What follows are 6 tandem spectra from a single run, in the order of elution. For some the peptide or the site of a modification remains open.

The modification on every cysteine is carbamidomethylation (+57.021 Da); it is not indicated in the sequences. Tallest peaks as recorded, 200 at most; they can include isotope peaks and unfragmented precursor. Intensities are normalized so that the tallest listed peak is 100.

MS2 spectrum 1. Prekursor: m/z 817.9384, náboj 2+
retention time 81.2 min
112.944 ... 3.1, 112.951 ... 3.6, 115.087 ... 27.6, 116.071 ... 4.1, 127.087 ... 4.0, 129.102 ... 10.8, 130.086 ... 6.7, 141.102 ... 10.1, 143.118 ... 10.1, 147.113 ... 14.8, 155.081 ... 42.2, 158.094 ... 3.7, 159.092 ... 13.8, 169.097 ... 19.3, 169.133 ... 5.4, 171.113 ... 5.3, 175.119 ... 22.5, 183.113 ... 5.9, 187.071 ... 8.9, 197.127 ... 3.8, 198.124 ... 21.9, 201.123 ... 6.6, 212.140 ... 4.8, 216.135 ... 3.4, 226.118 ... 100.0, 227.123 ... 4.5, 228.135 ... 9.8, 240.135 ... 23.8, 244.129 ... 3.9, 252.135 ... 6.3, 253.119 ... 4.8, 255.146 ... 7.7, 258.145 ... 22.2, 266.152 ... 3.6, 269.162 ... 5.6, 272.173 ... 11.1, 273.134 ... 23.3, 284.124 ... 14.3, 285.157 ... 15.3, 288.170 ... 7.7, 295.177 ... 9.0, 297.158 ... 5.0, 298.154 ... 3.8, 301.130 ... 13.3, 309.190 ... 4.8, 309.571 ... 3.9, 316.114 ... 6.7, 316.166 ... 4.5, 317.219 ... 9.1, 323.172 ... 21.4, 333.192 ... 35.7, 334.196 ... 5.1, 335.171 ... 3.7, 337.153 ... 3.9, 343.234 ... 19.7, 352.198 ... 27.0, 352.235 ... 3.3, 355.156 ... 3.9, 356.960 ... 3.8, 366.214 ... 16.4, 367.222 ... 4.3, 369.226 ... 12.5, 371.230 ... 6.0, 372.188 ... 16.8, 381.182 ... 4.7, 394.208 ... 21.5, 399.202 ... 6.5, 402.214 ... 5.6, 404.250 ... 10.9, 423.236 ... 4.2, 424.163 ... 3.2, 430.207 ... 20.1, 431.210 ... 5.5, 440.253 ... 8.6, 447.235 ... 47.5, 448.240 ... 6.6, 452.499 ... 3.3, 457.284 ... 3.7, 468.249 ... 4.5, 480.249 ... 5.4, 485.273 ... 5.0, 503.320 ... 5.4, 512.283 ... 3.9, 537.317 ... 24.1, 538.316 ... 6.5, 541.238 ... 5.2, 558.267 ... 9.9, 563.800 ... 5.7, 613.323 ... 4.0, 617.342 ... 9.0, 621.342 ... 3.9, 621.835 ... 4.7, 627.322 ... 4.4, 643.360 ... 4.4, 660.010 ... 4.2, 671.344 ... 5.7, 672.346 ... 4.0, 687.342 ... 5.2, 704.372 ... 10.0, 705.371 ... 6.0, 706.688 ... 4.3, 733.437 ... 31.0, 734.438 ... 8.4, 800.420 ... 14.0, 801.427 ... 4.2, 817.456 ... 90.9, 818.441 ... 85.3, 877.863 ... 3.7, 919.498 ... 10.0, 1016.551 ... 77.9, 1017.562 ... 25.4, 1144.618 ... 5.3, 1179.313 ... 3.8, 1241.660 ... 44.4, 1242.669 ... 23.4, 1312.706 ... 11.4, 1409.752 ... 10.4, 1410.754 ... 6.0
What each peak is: y1 = 175.12, y2 = 272.17, y3 = 369.23, y5 = 537.32, y7 = 733.44, y9 = 919.50, y10 = 1016.55, y11 = 1144.62, y12 = 1241.66, y12^2 = 621.34, y13 = 1312.71, y14 = 1409.75, b2 = 155.08, b3 = 226.12, b4 = 323.17, b5 = 394.21, y1-NH3 = 158.09, y2-NH3 = 255.15, y3-NH3 = 352.20, y4-NH3 = 423.24, y11-H2O^2 = 563.80, a2 = 127.09, a3 = 198.12, a4 = 295.18, a5 = 366.21, int(AP-CO) = 141.10, int(AP) = 169.10, int(PV-CO) = 169.13, int(GE) = 187.07, int(PV) = 197.13, int(APA) = 240.14, int(PAP) = 266.15, int(PGE) = 284.12, int(APQ) = 297.16, b3 M+1 = 227.12, y5 M+1 = 538.32, y7 M+1 = 734.44, y10 M+1 = 1017.56, y12 M+1 = 1242.67, y14 M+1 = 1410.75
Proposed sequence: PGAPAPQPGEPVPAPPR (confidence 99%)
Chemical formula: C74H115N21O21
Calculated mass: 1633.8576 Da
Mass error: +2.8 ppm
Observed mass: 1633.862 Da

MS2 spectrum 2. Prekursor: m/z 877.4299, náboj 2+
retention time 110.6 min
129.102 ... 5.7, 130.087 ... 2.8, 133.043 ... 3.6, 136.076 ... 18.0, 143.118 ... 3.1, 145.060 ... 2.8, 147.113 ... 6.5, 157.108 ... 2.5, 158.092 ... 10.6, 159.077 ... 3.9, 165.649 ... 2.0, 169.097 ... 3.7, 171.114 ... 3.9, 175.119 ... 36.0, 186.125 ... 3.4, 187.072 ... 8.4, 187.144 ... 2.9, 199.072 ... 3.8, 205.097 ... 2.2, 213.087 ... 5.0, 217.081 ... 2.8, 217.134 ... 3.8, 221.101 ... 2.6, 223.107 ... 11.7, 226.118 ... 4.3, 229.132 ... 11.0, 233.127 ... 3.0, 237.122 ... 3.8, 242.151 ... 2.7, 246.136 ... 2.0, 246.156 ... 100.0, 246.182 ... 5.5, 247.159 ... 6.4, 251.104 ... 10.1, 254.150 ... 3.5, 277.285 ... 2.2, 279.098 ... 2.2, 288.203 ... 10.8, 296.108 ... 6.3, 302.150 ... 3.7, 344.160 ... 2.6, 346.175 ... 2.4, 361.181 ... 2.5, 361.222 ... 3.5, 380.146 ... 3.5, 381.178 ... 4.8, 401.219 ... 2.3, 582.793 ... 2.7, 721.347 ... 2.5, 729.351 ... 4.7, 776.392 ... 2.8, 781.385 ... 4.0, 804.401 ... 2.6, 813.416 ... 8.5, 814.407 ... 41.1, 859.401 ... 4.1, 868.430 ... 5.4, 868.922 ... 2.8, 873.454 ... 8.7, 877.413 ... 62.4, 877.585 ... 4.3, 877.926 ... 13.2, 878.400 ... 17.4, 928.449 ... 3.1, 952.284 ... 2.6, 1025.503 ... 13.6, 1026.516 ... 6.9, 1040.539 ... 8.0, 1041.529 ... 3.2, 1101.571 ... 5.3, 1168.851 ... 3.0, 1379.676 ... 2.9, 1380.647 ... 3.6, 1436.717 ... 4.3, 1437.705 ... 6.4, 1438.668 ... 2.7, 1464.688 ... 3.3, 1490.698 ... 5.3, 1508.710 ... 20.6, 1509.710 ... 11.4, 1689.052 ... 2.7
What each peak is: y1 = 175.12, y2 = 246.16, y3 = 361.18, y7 = 781.39, y8 = 928.45, y9 = 1025.50, b2 = 187.07, b7 = 729.35, b14 = 1508.71, y1-H2O = 157.11, y1-NH3 = 158.09, y2-NH3 = 229.13, y3-NH3 = 344.16, y10-NH3^2 = 582.79, y12-H2O = 1379.68, y12-NH3 = 1380.65, y15-NH3^2 = 804.40, b14-H2O = 1490.70, a2 = 159.08, parent-H2O^2 = 868.43, int(GL-CO) = 143.12, int(GS) = 145.06, int(GL) = 171.11, int(SE-H2O) = 199.07, int(FG) = 205.10, int(SE) = 217.08, int(YD-CO) = 251.10, int(YD) = 279.10, int(PFG) = 302.15, int(TYD) = 380.15, int(PFGV) = 401.22, immonium Y = 136.08, y2 M+1 = 247.16, b14 M+1 = 1509.71
Proposed sequence: EGLGSERPFGVTYDAR (confidence 90%)
Chemical formula: C76H116N22O26
Calculated mass: 1752.8431 Da
Mass error: +1.2 ppm
Observed mass: 1752.845 Da
Peptide ends: one end was not made by the enzyme

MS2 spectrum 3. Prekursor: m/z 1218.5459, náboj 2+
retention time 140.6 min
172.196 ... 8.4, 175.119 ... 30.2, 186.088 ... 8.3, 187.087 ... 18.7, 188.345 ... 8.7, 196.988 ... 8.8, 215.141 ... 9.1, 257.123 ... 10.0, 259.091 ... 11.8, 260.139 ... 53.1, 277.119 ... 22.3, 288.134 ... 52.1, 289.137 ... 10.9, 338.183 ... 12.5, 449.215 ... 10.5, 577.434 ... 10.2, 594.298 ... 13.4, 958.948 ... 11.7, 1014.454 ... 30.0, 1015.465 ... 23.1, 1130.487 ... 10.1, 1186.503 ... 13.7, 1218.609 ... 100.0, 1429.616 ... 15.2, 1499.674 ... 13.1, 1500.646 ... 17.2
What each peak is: y1 = 175.12, y2 = 338.18, y4 = 594.30, y8 = 1014.45, y10 = 1186.50, y12 = 1429.62, y13 = 1500.65, b2 = 288.13, y3-NH3 = 449.22, a2 = 260.14, int(QG) = 186.09, int(QQ) = 257.12, int(EE) = 259.09, int(EF) = 277.12, b2 M+1 = 289.14, y8 M+1 = 1015.47
Proposed sequence: TWLEEFEAN(deam)QGDGSFEQQYR picked at isotope +1 (confidence 60%); alternatively TWLEEFEANQGDGSFEQQYR picked at isotope +2 (confidence 15%); alternatively TWLEEFEANQ(deam)GDGSFEQQYR picked at isotope +1 (confidence 15%)
Observed mass: 2435.077 Da (M+1 peak)

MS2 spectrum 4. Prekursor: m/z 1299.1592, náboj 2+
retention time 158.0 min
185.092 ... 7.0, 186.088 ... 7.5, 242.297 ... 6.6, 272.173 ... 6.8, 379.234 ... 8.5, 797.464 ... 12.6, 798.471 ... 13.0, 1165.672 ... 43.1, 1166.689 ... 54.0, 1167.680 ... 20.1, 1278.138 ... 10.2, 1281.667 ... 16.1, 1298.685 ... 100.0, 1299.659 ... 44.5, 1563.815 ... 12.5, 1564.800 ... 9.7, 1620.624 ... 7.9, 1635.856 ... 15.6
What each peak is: y7 = 797.46, y11 = 1165.67, y15 = 1563.82, b2-CH4SO = 185.09, int(LAPP) = 379.23, y7 M+1 = 798.47
Proposed sequence: M(ox)TTDGQVLVAPADDPSLAPPLAPFR picked at isotope +2 (confidence 35%); alternatively M(ox)TTDGQ(deam)VLVAPADDPSLAPPLAPFR picked at isotope +1 (confidence 25%)
Observed mass: 2596.304 Da (M+2 peak)

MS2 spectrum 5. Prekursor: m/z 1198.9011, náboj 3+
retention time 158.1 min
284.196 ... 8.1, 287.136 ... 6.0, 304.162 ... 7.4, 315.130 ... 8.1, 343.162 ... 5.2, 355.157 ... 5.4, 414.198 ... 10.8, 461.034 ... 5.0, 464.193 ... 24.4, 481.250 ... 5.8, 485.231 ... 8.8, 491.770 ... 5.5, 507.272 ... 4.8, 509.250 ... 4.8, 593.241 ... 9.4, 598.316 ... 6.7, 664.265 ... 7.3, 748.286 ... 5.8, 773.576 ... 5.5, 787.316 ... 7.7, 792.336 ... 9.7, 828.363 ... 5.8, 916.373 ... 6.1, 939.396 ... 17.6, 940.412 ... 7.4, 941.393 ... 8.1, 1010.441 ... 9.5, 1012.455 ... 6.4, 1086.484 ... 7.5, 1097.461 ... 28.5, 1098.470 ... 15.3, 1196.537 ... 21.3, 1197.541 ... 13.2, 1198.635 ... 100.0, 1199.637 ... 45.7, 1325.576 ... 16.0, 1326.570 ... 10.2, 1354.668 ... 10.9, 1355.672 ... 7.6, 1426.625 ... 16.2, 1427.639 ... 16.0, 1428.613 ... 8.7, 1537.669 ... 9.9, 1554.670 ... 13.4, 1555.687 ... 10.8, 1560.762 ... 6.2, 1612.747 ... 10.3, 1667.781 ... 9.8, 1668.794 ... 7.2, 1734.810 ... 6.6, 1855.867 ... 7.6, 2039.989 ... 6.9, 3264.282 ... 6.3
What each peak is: y2 = 304.16, y3 = 464.19, y4 = 593.24, y5 = 664.27, y6 = 792.34, y7 = 939.40, y8 = 1010.44, y9 = 1097.46, y10 = 1196.54, y11 = 1325.58, y12 = 1426.63, y13 = 1554.67, y14 = 1667.78, b3 = 284.20, b6 = 598.32, b13 = 1354.67, b15 = 1612.75, b18 = 1855.87, b20 = 2039.99, y2-NH3 = 287.14, y13-NH3 = 1537.67, int(DQA) = 315.13, int(VDQ) = 343.16, int(VDQA) = 414.20, y9 M+1 = 1098.47, y10 M+1 = 1197.54, y11 M+1 = 1326.57, b13 M+1 = 1355.67, y12 M+1 = 1427.64, y14 M+1 = 1668.79
Proposed sequence: AIVDQAVEAGREDEEAATALQTEVSAFQAECER picked at isotope +1 (confidence 99%)
Chemical formula: C148H237N43O59S
Calculated mass: 3592.6587 Da
Observed mass: 3593.681 Da (M+1 peak)

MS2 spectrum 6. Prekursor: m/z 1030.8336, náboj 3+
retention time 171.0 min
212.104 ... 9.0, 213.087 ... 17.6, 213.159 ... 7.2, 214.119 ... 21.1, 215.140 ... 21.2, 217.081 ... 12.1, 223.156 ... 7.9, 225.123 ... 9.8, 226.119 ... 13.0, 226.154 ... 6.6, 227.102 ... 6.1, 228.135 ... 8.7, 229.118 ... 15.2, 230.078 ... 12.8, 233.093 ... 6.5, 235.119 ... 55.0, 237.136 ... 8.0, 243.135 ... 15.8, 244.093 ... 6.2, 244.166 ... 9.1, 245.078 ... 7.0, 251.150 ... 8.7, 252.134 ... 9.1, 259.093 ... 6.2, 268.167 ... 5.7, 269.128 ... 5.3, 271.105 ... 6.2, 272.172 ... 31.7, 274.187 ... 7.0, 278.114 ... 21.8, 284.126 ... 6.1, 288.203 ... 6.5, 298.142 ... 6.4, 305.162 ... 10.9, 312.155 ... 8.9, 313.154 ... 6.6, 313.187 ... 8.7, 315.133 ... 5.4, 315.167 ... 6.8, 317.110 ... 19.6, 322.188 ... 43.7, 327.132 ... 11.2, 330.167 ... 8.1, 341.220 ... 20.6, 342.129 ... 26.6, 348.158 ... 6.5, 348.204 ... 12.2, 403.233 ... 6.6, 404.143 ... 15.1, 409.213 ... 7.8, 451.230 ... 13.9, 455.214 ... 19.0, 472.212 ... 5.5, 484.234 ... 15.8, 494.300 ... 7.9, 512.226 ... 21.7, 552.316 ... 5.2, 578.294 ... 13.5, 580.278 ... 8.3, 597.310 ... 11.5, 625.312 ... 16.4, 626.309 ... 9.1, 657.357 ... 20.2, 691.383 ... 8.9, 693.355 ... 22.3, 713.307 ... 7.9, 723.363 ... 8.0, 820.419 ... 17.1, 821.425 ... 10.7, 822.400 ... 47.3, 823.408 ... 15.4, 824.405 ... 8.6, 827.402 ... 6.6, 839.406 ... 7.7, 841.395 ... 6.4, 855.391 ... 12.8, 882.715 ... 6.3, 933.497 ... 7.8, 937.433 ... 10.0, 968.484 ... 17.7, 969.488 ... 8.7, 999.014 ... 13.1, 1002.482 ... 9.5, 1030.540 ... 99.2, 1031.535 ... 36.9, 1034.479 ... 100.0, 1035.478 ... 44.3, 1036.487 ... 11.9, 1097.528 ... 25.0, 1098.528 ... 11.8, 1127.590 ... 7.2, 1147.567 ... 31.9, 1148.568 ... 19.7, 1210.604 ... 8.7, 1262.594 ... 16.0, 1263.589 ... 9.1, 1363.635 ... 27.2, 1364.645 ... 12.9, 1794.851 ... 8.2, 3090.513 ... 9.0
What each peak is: y2 = 322.19, y3 = 451.23, y3^2 = 226.12, y4 = 580.28, y5 = 693.36, y6 = 822.40, y7 = 937.43, y8 = 1034.48, y9 = 1147.57, y10 = 1262.59, y11 = 1363.64, b2 = 278.11, b4 = 512.23, b5 = 625.31, b7 = 855.39, b8 = 968.48, b9 = 1097.53, b10 = 1210.60, y2-NH3 = 305.16, a4 = 484.23, a7 = 827.40, int(ELS-H2O) = 312.16, int(SND) = 317.11, int(ELS) = 330.17, int(PDE) = 342.13, int(PHI) = 348.20, int(SSND) = 404.14, int(LPDE) = 455.21, int(PHITE) = 578.29, int(PHITEL) = 691.38, y6 M+1 = 823.41, y6 M+2 = 824.41, b8 M+1 = 969.49, y8 M+1 = 1035.48, y8 M+2 = 1036.49, b9 M+1 = 1098.53, y9 M+1 = 1148.57, y10 M+1 = 1263.59, y11 M+1 = 1364.65
Proposed sequence: YNPHITELELSSNDLTDLPDELEEFR picked at isotope +1 (confidence 90%); alternatively YNPHITELELSSN(deam)DLTDLPDELEEFR (confidence 5%)
Chemical formula: C135H205N33O50
Calculated mass: 3088.4513 Da
Observed mass: 3089.479 Da (M+1 peak)

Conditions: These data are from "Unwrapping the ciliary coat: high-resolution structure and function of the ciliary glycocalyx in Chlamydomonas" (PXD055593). Sample organism: Chlamydomonas reinhardtii. Isolated cilia lysed in Tris/SDS buffer with sonication, 60 µg protein digested with trypsin and desalted; nano-LC on a 50 cm C18 column, Q Exactive HF, in-source collision-induced dissociation MS/MS for N-glycopeptide identification. Conditions of this sample: strain: M32; genotype: wild type; material: isolated cilia. Proteins were cut into peptides with trypsin. Measured on Q Exactive HF (HCD).